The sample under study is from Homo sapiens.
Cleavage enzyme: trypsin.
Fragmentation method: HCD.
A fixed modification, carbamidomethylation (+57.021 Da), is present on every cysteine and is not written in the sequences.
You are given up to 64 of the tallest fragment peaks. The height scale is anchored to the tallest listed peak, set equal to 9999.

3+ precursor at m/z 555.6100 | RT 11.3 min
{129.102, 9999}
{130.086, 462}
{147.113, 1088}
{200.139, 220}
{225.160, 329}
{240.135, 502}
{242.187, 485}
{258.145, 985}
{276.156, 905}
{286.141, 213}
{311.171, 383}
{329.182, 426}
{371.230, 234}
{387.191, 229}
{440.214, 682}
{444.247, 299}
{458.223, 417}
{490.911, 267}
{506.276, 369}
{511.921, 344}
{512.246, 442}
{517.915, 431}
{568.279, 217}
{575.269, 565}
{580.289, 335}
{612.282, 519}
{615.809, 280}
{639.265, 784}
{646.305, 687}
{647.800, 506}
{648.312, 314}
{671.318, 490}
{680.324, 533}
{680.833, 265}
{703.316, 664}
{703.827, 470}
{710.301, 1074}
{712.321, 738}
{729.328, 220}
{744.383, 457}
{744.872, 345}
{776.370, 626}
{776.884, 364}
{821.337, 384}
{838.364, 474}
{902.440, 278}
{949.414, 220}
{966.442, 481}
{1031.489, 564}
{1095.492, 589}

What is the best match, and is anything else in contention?
LKEAKEQQASM[Oxidation]EEK
Est. probability: 99%

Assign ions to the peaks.
129.102: y1-H2O, 130.086: y1-NH3, 147.113: y1, 225.160: b2-NH3, 242.187: b2, 258.145: y2-H2O, 276.156: y2, 311.171: internal KEA-H2O, 329.182: internal KEA, 371.230: b3, 387.191: y3-H2O, 458.223: internal EAKE, 517.915: y13^3+, 575.269: y5-CH4SO, 612.282: y10^2+, 639.265: y5, 646.305: y6-CH4SO, 647.800: y11^2+, 680.324: y12-CH4SO^2+, 703.316: y12-H2O^2+, 710.301: y6, 712.321: y12^2+, 776.370: y13^2+, 821.337: y7-NH3, 838.364: y7